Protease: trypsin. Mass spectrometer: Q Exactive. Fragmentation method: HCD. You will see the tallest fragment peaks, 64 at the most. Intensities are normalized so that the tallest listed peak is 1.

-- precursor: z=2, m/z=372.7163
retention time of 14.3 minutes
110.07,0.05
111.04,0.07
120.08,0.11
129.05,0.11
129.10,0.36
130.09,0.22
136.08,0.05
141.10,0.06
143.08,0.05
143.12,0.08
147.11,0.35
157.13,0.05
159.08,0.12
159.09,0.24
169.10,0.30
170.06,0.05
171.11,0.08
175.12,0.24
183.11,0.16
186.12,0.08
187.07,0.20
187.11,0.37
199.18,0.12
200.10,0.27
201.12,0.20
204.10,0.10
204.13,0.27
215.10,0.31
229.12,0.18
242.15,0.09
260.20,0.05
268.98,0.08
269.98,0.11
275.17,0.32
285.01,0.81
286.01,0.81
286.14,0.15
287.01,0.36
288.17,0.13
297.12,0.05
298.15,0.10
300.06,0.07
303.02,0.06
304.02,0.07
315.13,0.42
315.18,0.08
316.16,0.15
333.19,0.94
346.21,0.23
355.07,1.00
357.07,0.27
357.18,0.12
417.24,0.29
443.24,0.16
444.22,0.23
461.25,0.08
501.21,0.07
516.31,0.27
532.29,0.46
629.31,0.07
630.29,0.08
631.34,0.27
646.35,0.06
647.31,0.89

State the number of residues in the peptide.
Residues: 8.

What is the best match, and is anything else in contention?
IDVAAAGK [99%]

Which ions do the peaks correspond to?
147.11 y1, 204.13 y2, 275.17 y3, 346.21 y4, 417.24 y5, 516.31 y6, 631.34 y7, 229.12 b2, 129.10 y1-H2O, 130.09 y1-NH3, 186.12 y2-H2O, 187.11 y2-NH3, 201.12 a2, 200.10 internal AAG, 242.15 internal VAA, 286.14 internal DVA, 357.18 internal DVAA

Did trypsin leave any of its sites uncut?
Missed sites: 0.

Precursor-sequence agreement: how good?
Against the calculated m/z of 372.7162, the error is +0.4 ppm.

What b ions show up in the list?
b2.